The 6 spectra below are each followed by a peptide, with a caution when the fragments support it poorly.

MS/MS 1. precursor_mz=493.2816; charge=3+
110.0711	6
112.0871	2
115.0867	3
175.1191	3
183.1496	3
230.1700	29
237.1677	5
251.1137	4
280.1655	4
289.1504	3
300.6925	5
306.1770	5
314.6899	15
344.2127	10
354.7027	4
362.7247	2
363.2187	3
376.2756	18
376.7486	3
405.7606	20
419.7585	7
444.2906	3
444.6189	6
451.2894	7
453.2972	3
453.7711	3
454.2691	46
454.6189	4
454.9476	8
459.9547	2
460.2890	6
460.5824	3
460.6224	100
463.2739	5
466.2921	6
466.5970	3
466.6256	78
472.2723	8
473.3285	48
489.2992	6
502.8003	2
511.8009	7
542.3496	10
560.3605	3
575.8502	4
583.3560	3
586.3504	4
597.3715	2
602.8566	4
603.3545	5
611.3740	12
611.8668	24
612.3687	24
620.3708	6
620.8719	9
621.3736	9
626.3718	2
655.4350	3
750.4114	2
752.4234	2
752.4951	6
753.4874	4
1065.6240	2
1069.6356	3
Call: [+229.1629]-NQRPLS[+79.9663]PK[+229.1629] (prob. 0.99)
Molecular formula: C56[13C]8H111N16[15N]2O19P | Calculated mass: 1476.8220 Da | Source protein: Similar to expressed sequence AW413625 (Predicted) (Fam111a, A6I0E1)
Interpreted peaks:
110.0711	6	n/a
112.0871	2	immonium R-NH3
115.0867	3	n/a
175.1191	3	n/a
183.1496	3	n/a
230.1700	29	whole tag
237.1677	5	y2++
251.1137	4	n/a
280.1655	4	n/a
289.1504	3	n/a
300.6925	5	n/a
306.1770	5	b3-NH3++
314.6899	15	b3++
344.2127	10	b1
354.7027	4	b4-NH3++
362.7247	2	n/a
363.2187	3	b4++
376.2756	18	y1
376.7486	3	y5-H3PO4++
405.7606	20	n/a
419.7585	7	b5++
444.2906	3	n/a
444.6189	6	n/a
451.2894	7	n/a
453.2972	3	n/a
453.7711	3	n/a
454.2691	46	n/a
454.6189	4	n/a
454.9476	8	n/a
459.9547	2	n/a
460.2890	6	n/a
460.5824	3	n/a
460.6224	100	parent-H3PO4+++
463.2739	5	n/a
466.2921	6	n/a
466.5970	3	n/a
466.6256	78	n/a
472.2723	8	b2
473.3285	48	y2
489.2992	6	n/a
502.8003	2	b7-H3PO4++
511.8009	7	n/a
542.3496	10	y3-H3PO4
560.3605	3	n/a
575.8502	4	n/a
583.3560	3	n/a
586.3504	4	n/a
597.3715	2	n/a
602.8566	4	n/a
603.3545	5	n/a
611.3740	12	n/a
611.8668	24	n/a
612.3687	24	n/a
620.3708	6	n/a
620.8719	9	n/a
621.3736	9	n/a
626.3718	2	n/a
655.4350	3	y4-H3PO4
750.4114	2	n/a
752.4234	2	n/a
752.4951	6	n/a
753.4874	4	n/a
1065.6240	2	n/a
1069.6356	3	n/a

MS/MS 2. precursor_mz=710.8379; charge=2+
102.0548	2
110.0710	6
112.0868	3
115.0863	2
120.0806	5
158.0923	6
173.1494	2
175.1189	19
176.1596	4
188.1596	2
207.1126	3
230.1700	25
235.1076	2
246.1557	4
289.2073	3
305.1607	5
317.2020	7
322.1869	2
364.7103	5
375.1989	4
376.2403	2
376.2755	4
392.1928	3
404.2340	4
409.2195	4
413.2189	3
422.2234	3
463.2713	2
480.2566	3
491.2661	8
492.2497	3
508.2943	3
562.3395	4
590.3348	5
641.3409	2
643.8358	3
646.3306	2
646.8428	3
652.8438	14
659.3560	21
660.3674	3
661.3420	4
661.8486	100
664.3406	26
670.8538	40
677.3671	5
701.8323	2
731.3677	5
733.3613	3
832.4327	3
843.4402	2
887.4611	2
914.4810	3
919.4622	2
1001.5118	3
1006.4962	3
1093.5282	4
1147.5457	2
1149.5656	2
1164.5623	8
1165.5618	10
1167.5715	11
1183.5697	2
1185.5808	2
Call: [+229.1629]-SSSVS[+79.9663]PSASFR (prob. 0.95) / [+229.1629]-SSSVSPS[+79.9663]ASFR (prob. 0.05)
Too few site-determining ions to place the modification firmly.
Molecular formula: C54[13C]4H95N15[15N]O23P | Calculated mass: 1419.6598 Da | Source protein: Transducin-like enhancer protein 4 (Tle4, Q07141)
Interpreted peaks (top candidate):
102.0548	2	n/a
110.0710	6	n/a
112.0868	3	immonium R-NH3
115.0863	2	n/a
120.0806	5	immonium F
158.0923	6	y1-NH3
173.1494	2	n/a
175.1189	19	y1
176.1596	4	n/a
188.1596	2	n/a
207.1126	3	internal SF-CO
230.1700	25	whole tag
235.1076	2	internal SF
246.1557	4	n/a
289.2073	3	a1
305.1607	5	y2-NH3
317.2020	7	b1
322.1869	2	y2
364.7103	5	n/a
375.1989	4	n/a
376.2403	2	a2
376.2755	4	n/a
392.1928	3	y3-NH3
404.2340	4	b2
409.2195	4	y3
413.2189	3	n/a
422.2234	3	n/a
463.2713	2	a3
480.2566	3	y4
491.2661	8	b3
492.2497	3	n/a
508.2943	3	n/a
562.3395	4	a4
590.3348	5	b4
641.3409	2	n/a
643.8358	3	n/a
646.3306	2	y6-H2O
646.8428	3	n/a
652.8438	14	n/a
659.3560	21	b5-H3PO4
660.3674	3	n/a
661.3420	4	n/a
661.8486	100	parent-H3PO4++
664.3406	26	y6
670.8538	40	n/a
677.3671	5	n/a
701.8323	2	parent-H2O++
731.3677	5	n/a
733.3613	3	y7-H3PO4
832.4327	3	y8-H3PO4
843.4402	2	b7-H3PO4
887.4611	2	n/a
914.4810	3	b8-H3PO4
919.4622	2	y9-H3PO4
1001.5118	3	b9-H3PO4
1006.4962	3	y10-H3PO4
1093.5282	4	n/a
1147.5457	2	n/a
1149.5656	2	n/a
1164.5623	8	n/a
1165.5618	10	n/a
1167.5715	11	n/a
1183.5697	2	n/a
1185.5808	2	n/a

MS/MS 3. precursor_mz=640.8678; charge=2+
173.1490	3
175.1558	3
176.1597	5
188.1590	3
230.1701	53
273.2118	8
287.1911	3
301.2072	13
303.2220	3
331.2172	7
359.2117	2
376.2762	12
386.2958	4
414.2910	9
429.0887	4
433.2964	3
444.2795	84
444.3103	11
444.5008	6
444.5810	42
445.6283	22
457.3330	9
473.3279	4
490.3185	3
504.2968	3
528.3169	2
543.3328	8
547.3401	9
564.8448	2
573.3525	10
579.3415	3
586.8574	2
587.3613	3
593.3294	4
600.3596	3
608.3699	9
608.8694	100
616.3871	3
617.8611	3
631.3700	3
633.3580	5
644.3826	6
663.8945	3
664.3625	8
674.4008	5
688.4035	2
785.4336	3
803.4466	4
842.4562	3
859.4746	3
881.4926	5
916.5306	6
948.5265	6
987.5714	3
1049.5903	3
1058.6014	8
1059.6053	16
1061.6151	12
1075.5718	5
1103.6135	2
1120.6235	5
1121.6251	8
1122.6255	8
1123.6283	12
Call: [+229.1629]-ALETM[+15.9949]NK[+229.1629] (prob. 0.90)
Molecular formula: C49[13C]8H99N11[15N]2O17S | Calculated mass: 1279.7212 Da
Interpreted peaks:
173.1490	3	n/a
175.1558	3	n/a
176.1597	5	n/a
188.1590	3	n/a
230.1701	53	whole tag
273.2118	8	a1
287.1911	3	n/a
301.2072	13	b1
303.2220	3	n/a
331.2172	7	n/a
359.2117	2	n/a
376.2762	12	y1
386.2958	4	a2
414.2910	9	b2
429.0887	4	n/a
433.2964	3	n/a
444.2795	84	n/a
444.3103	11	n/a
444.5008	6	n/a
444.5810	42	n/a
445.6283	22	n/a
457.3330	9	n/a
473.3279	4	n/a
490.3185	3	y2
504.2968	3	n/a
528.3169	2	n/a
543.3328	8	b3
547.3401	9	n/a
564.8448	2	n/a
573.3525	10	y3-CH4SO
579.3415	3	n/a
586.8574	2	n/a
587.3613	3	n/a
593.3294	4	n/a
600.3596	3	n/a
608.3699	9	n/a
608.8694	100	parent-CH4SO++
616.3871	3	a4
617.8611	3	n/a
631.3700	3	n/a
633.3580	5	n/a
644.3826	6	b4
663.8945	3	n/a
664.3625	8	n/a
674.4008	5	y4-CH4SO
688.4035	2	n/a
785.4336	3	n/a
803.4466	4	y5-CH4SO
842.4562	3	n/a
859.4746	3	n/a
881.4926	5	n/a
916.5306	6	y6-CH4SO
948.5265	6	n/a
987.5714	3	n/a
1049.5903	3	n/a
1058.6014	8	n/a
1059.6053	16	n/a
1061.6151	12	n/a
1075.5718	5	n/a
1103.6135	2	n/a
1120.6235	5	n/a
1121.6251	8	n/a
1122.6255	8	n/a
1123.6283	12	n/a

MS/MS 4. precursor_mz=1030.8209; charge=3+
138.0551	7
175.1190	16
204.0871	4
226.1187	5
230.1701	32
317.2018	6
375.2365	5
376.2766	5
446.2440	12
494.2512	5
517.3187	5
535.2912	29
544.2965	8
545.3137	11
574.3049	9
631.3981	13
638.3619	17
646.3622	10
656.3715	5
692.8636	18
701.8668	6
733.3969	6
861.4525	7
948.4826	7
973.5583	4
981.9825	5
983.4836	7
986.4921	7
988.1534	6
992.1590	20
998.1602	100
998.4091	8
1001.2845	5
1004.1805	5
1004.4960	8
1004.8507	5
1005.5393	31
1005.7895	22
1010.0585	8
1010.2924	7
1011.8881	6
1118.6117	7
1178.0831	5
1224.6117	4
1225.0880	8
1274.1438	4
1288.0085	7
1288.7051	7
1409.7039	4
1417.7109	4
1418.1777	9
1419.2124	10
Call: [+229.1629]-SEVTSQSGLSNSSDSLDSS[+79.9663]TRPPSVTR (prob. 0.20) / [+229.1629]-SEVTSQSGLSNSSDSLDS[+79.9663]STRPPSVTR (prob. 0.15) / [+229.1629]-SEVTSQSGLSNSSDSLDSSTRPPS[+79.9663]VTR (prob. 0.10) / [+229.1629]-SEVTSQSGLSNSSDS[+79.9663]LDSSTRPPSVTR (prob. 0.10)
Too few site-determining ions to place the modification firmly.
Interpreted peaks (top candidate):
138.0551	7	n/a
175.1190	16	y1
204.0871	4	n/a
226.1187	5	n/a
230.1701	32	whole tag
317.2018	6	b1
375.2365	5	y3
376.2766	5	n/a
446.2440	12	b2
494.2512	5	n/a
517.3187	5	a3
535.2912	29	y10-H3PO4++
544.2965	8	n/a
545.3137	11	b3
574.3049	9	n/a
631.3981	13	n/a
638.3619	17	y6-H2O
646.3622	10	b4
656.3715	5	y6
692.8636	18	y13-H3PO4++
701.8668	6	n/a
733.3969	6	b5
861.4525	7	b6
948.4826	7	b7
973.5583	4	n/a
981.9825	5	n/a
983.4836	7	n/a
986.4921	7	n/a
988.1534	6	n/a
992.1590	20	n/a
998.1602	100	parent-H3PO4+++
998.4091	8	n/a
1001.2845	5	n/a
1004.1805	5	n/a
1004.4960	8	n/a
1004.8507	5	n/a
1005.5393	31	n/a
1005.7895	22	n/a
1010.0585	8	n/a
1010.2924	7	n/a
1011.8881	6	n/a
1118.6117	7	n/a
1178.0831	5	n/a
1224.6117	4	n/a
1225.0880	8	n/a
1274.1438	4	n/a
1288.0085	7	n/a
1288.7051	7	n/a
1409.7039	4	n/a
1417.7109	4	n/a
1418.1777	9	n/a
1419.2124	10	n/a

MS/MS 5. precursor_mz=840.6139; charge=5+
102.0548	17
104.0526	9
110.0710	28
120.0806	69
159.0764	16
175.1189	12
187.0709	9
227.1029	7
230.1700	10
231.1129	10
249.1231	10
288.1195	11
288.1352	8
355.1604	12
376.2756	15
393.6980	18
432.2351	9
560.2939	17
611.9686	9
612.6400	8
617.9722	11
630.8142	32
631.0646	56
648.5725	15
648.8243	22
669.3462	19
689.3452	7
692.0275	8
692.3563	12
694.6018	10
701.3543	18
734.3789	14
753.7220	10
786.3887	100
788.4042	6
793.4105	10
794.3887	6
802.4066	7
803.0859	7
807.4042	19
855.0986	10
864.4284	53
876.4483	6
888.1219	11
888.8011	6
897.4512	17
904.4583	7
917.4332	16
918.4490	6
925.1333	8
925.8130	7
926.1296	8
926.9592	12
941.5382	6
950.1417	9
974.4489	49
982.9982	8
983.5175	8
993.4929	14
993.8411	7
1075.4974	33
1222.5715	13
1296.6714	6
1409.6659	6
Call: [+229.1629]-ERPEISPPSDFEHTIHVGFDAVTGEFTGMPEQWAR (prob. 0.99)
Molecular formula: C185[13C]4H277N48[15N]O58S | Calculated mass: 4198.0057 Da | Source protein: Serine/threonine-protein kinase PAK 2 (Pak2, Q64303)
Interpreted peaks:
102.0548	17	immonium E
104.0526	9	immonium M
110.0710	28	immonium H
120.0806	69	immonium F
159.0764	16	internal TG
175.1189	12	y1
187.0709	9	internal DA
227.1029	7	internal PE
230.1700	10	whole tag
231.1129	10	internal FT-H2O
249.1231	10	internal FT
288.1195	11	internal TGE
288.1352	8	n/a
355.1604	12	internal PEQ
376.2756	15	n/a
393.6980	18	y6++
432.2351	9	y3
560.2939	17	y4
611.9686	9	n/a
612.6400	8	n/a
617.9722	11	b14+++
630.8142	32	n/a
631.0646	56	n/a
648.5725	15	n/a
648.8243	22	n/a
669.3462	19	b10++
689.3452	7	n/a
692.0275	8	n/a
692.3563	12	n/a
694.6018	10	n/a
701.3543	18	b16+++
734.3789	14	b17+++
753.7220	10	n/a
786.3887	100	y6
788.4042	6	n/a
793.4105	10	n/a
794.3887	6	n/a
802.4066	7	b19+++
803.0859	7	n/a
807.4042	19	b12++
855.0986	10	n/a
864.4284	53	b21+++
876.4483	6	n/a
888.1219	11	n/a
888.8011	6	n/a
897.4512	17	b22+++
904.4583	7	n/a
917.4332	16	y7
918.4490	6	n/a
925.1333	8	n/a
925.8130	7	n/a
926.1296	8	n/a
926.9592	12	n/a
941.5382	6	n/a
950.1417	9	b24+++
974.4489	49	y8
982.9982	8	b15++
983.5175	8	n/a
993.4929	14	n/a
993.8411	7	n/a
1075.4974	33	y9
1222.5715	13	y10
1296.6714	6	n/a
1409.6659	6	n/a

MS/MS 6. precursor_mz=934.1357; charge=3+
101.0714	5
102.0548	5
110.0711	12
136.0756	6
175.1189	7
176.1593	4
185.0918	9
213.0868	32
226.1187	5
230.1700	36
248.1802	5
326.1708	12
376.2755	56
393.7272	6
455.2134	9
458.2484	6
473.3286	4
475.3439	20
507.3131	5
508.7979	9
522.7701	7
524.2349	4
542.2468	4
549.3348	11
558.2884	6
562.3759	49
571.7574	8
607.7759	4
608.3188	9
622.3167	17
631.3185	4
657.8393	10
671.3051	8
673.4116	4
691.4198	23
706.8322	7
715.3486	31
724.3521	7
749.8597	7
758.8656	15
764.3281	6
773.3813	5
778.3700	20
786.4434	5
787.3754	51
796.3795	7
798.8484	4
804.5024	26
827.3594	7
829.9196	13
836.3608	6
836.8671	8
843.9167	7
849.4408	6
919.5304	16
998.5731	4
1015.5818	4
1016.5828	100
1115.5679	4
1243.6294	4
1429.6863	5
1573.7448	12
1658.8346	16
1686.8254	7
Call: [+229.1629]-YRPAS[+79.9663]EEAQADSGIPDLESVK[+229.1629] (prob. 0.99)
Molecular formula: C112[13C]8H193N28[15N]2O44P | Calculated mass: 2799.3734 Da | Source protein: Rho guanine nucleotide exchange factor 12 (Arhgef12, Q5BMA6)
Interpreted peaks:
101.0714	5	immonium Q
102.0548	5	immonium E
110.0711	12	n/a
136.0756	6	immonium Y
175.1189	7	n/a
176.1593	4	n/a
185.0918	9	internal PD-CO
213.0868	32	internal PD
226.1187	5	n/a
230.1700	36	whole tag
248.1802	5	n/a
326.1708	12	internal IPD
376.2755	56	y1
393.7272	6	b5-H3PO4++
455.2134	9	internal PDLE
458.2484	6	b6-H3PO4++
473.3286	4	n/a
475.3439	20	y2
507.3131	5	n/a
508.7979	9	y7++
522.7701	7	b7-H3PO4++
524.2349	4	n/a
542.2468	4	internal PDLES
549.3348	11	b2
558.2884	6	b8-H3PO4++
562.3759	49	y3
571.7574	8	b7++
607.7759	4	n/a
608.3188	9	n/a
622.3167	17	b9-H3PO4++
631.3185	4	n/a
657.8393	10	b10-H3PO4++
671.3051	8	b9++
673.4116	4	y4-H2O
691.4198	23	y4
706.8322	7	n/a
715.3486	31	b11-H3PO4++
724.3521	7	n/a
749.8597	7	n/a
758.8656	15	b12-H3PO4++
764.3281	6	n/a
773.3813	5	n/a
778.3700	20	n/a
786.4434	5	b5-H3PO4
787.3754	51	b13-H3PO4++
796.3795	7	n/a
798.8484	4	b12-H2O++
804.5024	26	y5
827.3594	7	b13-H2O++
829.9196	13	n/a
836.3608	6	b13++
836.8671	8	b13++ isotope
843.9167	7	b14-H3PO4++
849.4408	6	n/a
919.5304	16	y6
998.5731	4	y7-H2O
1015.5818	4	n/a
1016.5828	100	y7
1115.5679	4	b8-H3PO4
1243.6294	4	b9-H3PO4
1429.6863	5	b11-H3PO4
1573.7448	12	b13-H3PO4
1658.8346	16	n/a
1686.8254	7	b14-H3PO4

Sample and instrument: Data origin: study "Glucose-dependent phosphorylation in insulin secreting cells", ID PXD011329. Organism of origin: Rattus norvegicus. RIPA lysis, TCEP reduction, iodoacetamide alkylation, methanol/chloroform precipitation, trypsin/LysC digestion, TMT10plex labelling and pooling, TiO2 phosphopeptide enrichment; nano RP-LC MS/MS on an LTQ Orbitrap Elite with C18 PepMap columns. The peptides result from digestion with trypsin. Instrument of acquisition: LTQ Orbitrap Elite.